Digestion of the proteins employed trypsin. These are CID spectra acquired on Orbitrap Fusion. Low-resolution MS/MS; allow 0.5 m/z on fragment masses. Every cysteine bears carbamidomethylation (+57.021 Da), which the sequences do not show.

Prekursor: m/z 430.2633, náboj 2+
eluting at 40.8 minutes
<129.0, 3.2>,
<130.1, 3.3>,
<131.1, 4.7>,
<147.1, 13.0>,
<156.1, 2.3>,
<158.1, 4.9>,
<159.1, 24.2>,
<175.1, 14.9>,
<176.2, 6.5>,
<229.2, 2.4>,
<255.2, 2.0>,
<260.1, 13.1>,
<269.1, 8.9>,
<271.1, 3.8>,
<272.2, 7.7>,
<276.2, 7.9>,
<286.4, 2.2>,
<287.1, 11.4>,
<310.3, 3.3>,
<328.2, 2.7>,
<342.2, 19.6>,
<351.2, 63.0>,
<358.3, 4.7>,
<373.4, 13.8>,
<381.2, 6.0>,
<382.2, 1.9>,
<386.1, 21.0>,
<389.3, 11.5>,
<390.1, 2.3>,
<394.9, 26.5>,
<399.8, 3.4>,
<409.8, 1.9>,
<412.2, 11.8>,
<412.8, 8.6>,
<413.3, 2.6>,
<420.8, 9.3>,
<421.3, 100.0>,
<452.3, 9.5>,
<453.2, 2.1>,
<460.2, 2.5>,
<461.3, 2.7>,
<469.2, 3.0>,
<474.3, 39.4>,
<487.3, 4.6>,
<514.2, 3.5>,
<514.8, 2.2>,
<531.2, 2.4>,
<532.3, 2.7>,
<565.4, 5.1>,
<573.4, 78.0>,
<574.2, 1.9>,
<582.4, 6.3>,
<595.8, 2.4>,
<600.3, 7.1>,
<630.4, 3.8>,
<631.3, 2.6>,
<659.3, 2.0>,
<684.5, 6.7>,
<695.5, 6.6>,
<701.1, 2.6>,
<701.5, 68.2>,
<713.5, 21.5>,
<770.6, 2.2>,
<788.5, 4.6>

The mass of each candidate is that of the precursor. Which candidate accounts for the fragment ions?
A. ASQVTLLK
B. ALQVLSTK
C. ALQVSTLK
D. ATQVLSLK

A.

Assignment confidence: 99%
Interpreted peaks: p-H2O++ (421.3); y(5)+ (573.4); y(6)+ (701.5); y(6)++ (351.2); y(4)+ (474.3); y(7)++ (394.9); b(2)+ (159.1); b(7)+ (713.5); b(4)+ (386.1); y(6)-H2O++ (342.2); y(3)+ (373.4); y(2)+ (260.1); y(1)+ (147.1); b(3)+ (287.1); b(3)-H2O+ (269.1); b(6)+ (600.3); y(6)-NH3+ (684.5); b(7)-H2O+ (695.5); b(6)-H2O+ (582.4); a(2)+ (131.1); b(5)+ (487.3); y(7)+ (788.5); y(1)-NH3+ (130.1); b(5)-H2O+ (469.2); y(7)-H2O+ (770.6); y(5)+ M+1 (574.2)